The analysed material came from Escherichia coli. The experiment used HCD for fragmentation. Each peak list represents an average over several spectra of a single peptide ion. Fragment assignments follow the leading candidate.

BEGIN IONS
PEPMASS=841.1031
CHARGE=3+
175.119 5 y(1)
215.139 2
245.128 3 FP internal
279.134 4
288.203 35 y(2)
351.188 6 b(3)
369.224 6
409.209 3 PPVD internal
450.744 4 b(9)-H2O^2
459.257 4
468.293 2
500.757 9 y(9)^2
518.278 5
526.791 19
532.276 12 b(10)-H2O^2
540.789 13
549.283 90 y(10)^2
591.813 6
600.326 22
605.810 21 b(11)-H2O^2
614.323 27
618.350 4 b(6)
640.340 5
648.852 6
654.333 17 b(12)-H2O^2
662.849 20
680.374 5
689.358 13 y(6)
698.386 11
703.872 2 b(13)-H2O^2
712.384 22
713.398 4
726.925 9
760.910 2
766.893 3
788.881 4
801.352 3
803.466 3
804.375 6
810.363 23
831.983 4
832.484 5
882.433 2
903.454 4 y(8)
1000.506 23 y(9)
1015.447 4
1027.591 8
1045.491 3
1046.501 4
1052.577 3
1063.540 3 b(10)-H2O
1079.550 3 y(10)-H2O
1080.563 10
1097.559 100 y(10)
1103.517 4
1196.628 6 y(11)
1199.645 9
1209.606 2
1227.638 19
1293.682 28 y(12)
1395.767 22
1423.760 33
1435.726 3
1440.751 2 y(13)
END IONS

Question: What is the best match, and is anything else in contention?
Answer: GHRPAVK(cm)GGYFPVPPVDSAQDIR (high)